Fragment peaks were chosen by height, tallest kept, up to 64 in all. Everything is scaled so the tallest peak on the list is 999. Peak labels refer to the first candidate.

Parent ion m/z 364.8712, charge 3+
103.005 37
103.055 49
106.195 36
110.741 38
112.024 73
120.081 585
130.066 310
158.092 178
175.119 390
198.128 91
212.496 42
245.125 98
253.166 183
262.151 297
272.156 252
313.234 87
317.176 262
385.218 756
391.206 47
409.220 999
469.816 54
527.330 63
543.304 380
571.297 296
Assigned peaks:
175.119 → y1 +R
262.151 → y2 +S
409.220 → y3 +F
385.218 → b3 +LRD
571.297 → b4 +W
158.092 → y1-NH3
245.125 → y2-NH3
391.206 → y3-H2O
253.166 → b2-NH3
543.304 → a4
120.081 → imm F
Call: LRDWIFSR
Confidence in the match: 0.99
Modifications: none
Mass error: +3.8 ppm
Explained intensity: 75%
Bonds covered: 5 of 7
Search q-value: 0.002
Protein: Leucine--tRNA ligase (leuS, S5ZV12)
Position in protein: 431-438

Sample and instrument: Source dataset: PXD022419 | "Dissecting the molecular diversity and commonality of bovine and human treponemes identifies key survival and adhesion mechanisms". Sample conditions: organism: Treponema pedis; material: cell pellet. Protease: trypsin. Acquired on Q Exactive.